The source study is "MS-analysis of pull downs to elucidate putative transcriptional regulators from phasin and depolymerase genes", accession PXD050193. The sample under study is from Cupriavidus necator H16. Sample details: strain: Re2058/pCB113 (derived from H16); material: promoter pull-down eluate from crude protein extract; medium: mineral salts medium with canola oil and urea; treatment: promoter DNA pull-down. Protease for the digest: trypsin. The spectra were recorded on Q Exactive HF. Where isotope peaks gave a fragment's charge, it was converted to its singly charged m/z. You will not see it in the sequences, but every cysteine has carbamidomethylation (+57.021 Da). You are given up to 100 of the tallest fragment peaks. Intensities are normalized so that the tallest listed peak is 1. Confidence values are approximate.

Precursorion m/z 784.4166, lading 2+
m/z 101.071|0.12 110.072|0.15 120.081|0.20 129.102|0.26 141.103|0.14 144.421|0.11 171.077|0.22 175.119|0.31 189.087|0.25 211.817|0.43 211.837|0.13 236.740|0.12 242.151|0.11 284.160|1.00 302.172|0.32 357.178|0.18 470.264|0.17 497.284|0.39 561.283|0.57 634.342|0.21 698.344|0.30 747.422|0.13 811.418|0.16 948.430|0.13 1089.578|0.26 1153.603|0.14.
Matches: {"STLLQDVLHPAM[Oxidation]AR": 0.90}
Modifications: oxidation on M12 | Elemental formula: C67H114N20O21S | Mass error: -0.1 ppm | Intensity explained: 75% | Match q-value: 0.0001 | Protein: UvrABC system protein A (uvrA2, Q0K0W6) | Protein's organism: Cupriavidus necator
Assigned peaks:
y(1)	175.119
y(5)	561.283
y(6)	698.344
y(7)	811.418
b(2)	189.087
b(3)	302.172
y(5)-64	497.284
y(6)-64	634.342
y(7)-64	747.422
y(10)-64	1089.578
b(2)-18	171.077
b(3)-18	284.160
internal-LQ	242.151
internal-LQD	357.178
internal-LLQD	470.264
immonium Q	101.071
immonium H	110.072